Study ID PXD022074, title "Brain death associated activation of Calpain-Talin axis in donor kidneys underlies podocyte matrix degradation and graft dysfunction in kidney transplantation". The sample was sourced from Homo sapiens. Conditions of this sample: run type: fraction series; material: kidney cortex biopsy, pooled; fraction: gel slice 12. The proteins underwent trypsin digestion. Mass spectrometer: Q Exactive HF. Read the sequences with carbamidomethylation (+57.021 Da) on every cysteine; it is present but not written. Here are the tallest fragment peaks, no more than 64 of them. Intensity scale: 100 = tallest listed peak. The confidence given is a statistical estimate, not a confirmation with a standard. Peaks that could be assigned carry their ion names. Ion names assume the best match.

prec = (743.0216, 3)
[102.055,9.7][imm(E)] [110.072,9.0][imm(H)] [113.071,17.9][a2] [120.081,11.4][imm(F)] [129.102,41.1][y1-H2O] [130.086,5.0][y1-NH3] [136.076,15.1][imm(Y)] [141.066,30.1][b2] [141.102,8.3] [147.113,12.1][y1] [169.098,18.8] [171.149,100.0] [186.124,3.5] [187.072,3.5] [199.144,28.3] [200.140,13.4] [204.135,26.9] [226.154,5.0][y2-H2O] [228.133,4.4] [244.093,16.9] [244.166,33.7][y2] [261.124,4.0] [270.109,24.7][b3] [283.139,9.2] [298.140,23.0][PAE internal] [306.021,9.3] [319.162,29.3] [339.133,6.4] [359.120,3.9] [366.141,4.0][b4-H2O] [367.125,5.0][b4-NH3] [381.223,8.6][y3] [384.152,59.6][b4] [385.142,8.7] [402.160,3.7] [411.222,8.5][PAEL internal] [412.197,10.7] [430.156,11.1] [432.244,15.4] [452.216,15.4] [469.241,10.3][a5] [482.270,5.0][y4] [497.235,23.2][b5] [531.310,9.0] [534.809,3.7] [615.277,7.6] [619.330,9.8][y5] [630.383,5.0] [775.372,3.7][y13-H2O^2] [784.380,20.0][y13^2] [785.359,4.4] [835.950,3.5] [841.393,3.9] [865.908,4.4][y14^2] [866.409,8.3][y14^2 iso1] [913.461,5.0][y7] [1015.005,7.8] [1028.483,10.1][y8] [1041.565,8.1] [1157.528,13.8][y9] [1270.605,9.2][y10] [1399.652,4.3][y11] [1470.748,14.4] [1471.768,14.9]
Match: (+26)-GGENIYPAELEDFFHTHPK
Confidence: fairly confident, 85%
Monoisotopic mass: 2226.0382 Da; Cleavages seen: 15 of 18; Source protein: Medium-chain acyl-CoA ligase ACSF2, mitochondrial (ACSF2, Q96CM8); Species: Homo sapiens; Observed mass: 2226.043 Da